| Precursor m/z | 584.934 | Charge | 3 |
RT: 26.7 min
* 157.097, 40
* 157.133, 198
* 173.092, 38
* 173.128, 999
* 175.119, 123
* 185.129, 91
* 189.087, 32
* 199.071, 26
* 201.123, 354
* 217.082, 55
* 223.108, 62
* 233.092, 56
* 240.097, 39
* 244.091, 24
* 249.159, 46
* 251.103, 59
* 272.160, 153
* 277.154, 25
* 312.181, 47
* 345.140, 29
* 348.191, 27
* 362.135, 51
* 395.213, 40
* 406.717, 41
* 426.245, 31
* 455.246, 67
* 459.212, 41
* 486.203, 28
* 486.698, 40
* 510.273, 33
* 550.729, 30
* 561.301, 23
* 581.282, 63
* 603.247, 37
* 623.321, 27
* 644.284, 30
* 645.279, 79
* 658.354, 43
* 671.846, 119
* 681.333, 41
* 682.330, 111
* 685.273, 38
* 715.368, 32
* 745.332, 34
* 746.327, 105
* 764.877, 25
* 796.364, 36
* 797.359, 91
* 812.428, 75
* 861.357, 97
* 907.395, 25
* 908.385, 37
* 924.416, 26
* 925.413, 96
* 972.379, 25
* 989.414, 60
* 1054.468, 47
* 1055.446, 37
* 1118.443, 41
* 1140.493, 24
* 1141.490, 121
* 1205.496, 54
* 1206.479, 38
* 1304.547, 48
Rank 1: TVAIYSEQDTGQ(+0.98)M(+15.99)HR
How sure: 95%
Alternative assignments: none in contention
Modifications: deamidation on Q12 and oxidation on M13; Chemical formula: C72H113N21O28S; Monoisotopic mass: 1751.7785 Da; Explained intensity: 77%; Bonds covered: 11 of 14; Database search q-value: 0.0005; Protein: Pyruvate carboxylase, mitochondrial (PC, P11498); Protein's organism: Homo sapiens
Peak assignments: [(157.13, "AI-CO internal"), (173.13, "a2"), (175.12, "y1"), (185.13, "AI internal"), (189.09, "SE-CO internal"), (199.07, "SE-H2O internal"), (201.12, "b2"), (217.08, "SE internal"), (223.11, "YS-CO internal"), (233.09, "YS-H2O internal"), (244.09, "QD internal"), (249.16, "IY-CO internal"), (251.10, "YS internal"), (272.16, "b3"), (277.15, "IY internal"), (312.18, "y2"), (345.14, "SEQ internal"), (348.19, "AIY internal"), (395.21, "y3-CH4SO"), (459.21, "y3"), (486.20, "y8-H2O^2"), (486.70, "y8-NH3^2"), (550.73, "y9-H2O^2"), (581.28, "y5-CH4SO"), (603.25, "y10^2"), (645.28, "y5"), (682.33, "y6-CH4SO"), (746.33, "y6"), (797.36, "y7-CH4SO"), (861.36, "y7"), (925.41, "y8-CH4SO"), (972.38, "y8-NH3"), (989.41, "y8"), (1118.44, "y9"), (1141.49, "y10-CH4SO"), (1205.50, "y10"), (1304.55, "y11-CH4SO")]

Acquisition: In terms of species, the sample is from Homo sapiens. The sample: strain: A549; material: cells; extract: streptavidin pull-down of biotinylated proteins. The sample was digested using trypsin. Acquisition: HCD on Q Exactive HF.